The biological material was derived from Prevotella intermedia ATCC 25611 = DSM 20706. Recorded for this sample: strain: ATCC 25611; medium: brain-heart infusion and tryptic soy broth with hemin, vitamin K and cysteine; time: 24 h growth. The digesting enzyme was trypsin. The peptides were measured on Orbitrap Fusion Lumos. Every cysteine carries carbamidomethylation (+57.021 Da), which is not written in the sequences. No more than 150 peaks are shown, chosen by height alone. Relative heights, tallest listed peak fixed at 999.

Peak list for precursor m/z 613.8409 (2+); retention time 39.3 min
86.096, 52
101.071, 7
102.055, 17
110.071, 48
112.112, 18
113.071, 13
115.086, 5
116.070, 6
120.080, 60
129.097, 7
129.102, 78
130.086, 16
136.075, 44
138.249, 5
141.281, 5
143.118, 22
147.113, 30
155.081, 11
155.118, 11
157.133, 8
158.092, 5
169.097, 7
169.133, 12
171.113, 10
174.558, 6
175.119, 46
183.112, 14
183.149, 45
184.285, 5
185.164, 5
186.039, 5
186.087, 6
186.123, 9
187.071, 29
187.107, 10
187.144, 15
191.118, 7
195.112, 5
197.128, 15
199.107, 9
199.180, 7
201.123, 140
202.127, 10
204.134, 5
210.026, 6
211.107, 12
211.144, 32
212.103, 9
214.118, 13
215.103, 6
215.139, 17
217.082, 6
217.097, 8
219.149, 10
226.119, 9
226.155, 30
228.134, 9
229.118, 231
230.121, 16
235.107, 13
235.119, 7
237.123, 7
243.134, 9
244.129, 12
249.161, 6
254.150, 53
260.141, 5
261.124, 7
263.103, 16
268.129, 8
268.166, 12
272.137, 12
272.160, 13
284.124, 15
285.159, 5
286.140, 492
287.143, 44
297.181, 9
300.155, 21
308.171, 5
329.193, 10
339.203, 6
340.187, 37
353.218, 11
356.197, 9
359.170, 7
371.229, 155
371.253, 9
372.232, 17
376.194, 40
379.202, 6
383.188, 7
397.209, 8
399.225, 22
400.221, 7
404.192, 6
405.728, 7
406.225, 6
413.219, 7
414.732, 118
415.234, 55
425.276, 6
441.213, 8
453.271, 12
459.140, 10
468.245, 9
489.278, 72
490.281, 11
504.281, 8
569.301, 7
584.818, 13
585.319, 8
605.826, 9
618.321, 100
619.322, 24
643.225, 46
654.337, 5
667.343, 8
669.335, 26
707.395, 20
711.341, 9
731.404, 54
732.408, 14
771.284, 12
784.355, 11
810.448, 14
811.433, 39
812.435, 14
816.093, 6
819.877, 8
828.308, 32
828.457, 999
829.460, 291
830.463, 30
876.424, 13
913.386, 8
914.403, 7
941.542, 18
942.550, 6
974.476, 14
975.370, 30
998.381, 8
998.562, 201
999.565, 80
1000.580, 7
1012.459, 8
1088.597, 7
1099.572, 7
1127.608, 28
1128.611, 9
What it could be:
1. VEGLPLEISNR (prob. 99%)
Formula: C53H91N15O18
Error: +0.5 ppm
Backbone bonds with an ion: 9 of 10
Measured neutral mass: 1225.667 Da
Stretches of unproven order: S9-N10
Explained peaks: [(175.119, "y1"), (376.194, "y3"), (489.278, "y4"), (618.321, "y5"), (731.404, "y6"), (828.457, "y7"), (414.732, "y7(2+)"), (941.542, "y8"), (998.562, "y9"), (1127.608, "y10"), (229.118, "b2"), (286.140, "b3"), (399.225, "b4"), (158.092, "y1-17"), (272.137, "y2-17"), (359.170, "y3-17"), (810.448, "y7-18"), (811.433, "y7-17"), (405.728, "y7-18(2+)"), (211.107, "b2-18"), (268.129, "b3-18"), (201.123, "a2"), (371.229, "a4"), (143.118, "internal GL-28"), (171.113, "internal GL"), (183.149, "internal LP-28"), (187.071, "internal EG"), (211.144, "internal LP"), (215.139, "internal LE-28"), (243.134, "internal LE"), (268.166, "internal GLP"), (300.155, "internal EGL"), (340.187, "internal PLE"), (397.209, "internal EGLP"), (453.271, "internal LPLE"), (86.096, "L/I immonium"), (102.055, "E immonium"), (202.127, "a2 isotope"), (230.121, "b2 isotope"), (287.143, "b3 isotope"), (372.232, "a4 isotope"), (406.225, "y7-18(2+) isotope"), (415.234, "y7(2+) isotope"), (490.281, "y4 isotope"), (619.322, "y5 isotope"), (732.408, "y6 isotope"), (812.435, "y7-17 isotope"), (829.460, "y7 isotope"), (830.463, "y7 2nd isotope"), (942.550, "y8 isotope"), (999.565, "y9 isotope"), (1128.611, "y10 isotope")]